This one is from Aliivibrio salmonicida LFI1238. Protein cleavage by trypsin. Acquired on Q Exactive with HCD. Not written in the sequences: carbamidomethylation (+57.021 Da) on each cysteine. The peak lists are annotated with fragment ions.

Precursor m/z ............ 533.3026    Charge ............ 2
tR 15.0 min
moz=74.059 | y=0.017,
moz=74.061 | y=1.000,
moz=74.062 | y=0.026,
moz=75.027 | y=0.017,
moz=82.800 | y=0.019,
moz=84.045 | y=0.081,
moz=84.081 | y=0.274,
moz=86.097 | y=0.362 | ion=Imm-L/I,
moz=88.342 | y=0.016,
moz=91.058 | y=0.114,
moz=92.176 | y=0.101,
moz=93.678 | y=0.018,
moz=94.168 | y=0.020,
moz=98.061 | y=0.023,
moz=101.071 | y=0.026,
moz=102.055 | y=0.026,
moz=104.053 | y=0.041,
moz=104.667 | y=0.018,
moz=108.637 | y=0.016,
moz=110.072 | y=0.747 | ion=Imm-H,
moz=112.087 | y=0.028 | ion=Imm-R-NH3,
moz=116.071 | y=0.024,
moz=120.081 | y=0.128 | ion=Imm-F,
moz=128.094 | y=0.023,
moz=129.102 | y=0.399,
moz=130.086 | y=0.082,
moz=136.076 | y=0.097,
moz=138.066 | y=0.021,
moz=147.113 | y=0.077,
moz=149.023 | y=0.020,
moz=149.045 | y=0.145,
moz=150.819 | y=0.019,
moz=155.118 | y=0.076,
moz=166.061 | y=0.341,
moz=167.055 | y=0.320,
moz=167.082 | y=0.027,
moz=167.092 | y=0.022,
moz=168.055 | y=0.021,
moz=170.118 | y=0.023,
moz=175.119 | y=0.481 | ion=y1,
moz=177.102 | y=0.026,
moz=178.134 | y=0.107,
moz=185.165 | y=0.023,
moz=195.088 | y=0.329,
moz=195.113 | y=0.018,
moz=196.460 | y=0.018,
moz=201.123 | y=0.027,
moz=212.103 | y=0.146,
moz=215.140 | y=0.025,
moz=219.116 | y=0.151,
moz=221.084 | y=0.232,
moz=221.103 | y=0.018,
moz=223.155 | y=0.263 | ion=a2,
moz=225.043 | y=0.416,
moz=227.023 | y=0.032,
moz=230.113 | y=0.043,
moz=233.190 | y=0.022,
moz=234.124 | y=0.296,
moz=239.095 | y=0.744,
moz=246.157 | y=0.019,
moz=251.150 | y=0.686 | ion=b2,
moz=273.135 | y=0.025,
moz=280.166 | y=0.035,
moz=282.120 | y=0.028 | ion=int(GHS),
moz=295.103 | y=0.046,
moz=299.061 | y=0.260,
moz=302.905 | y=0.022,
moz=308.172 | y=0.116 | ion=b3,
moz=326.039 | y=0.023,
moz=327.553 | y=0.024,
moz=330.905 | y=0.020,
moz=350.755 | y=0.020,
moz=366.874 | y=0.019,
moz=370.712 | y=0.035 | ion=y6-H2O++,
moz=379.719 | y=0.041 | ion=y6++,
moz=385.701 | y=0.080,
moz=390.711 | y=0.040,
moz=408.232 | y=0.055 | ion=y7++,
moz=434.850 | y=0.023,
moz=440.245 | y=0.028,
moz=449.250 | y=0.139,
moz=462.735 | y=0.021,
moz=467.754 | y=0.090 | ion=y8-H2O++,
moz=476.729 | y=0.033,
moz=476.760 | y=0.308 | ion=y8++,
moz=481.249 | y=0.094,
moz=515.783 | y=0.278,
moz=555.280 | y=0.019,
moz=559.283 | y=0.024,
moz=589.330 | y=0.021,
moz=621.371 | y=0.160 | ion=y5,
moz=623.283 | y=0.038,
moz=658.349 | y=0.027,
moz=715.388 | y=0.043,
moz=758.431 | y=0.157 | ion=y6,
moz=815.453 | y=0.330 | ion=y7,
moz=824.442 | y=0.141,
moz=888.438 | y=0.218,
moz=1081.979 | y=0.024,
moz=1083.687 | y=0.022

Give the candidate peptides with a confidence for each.
LHGHSFLVR
Reliability: very high
Other candidates: none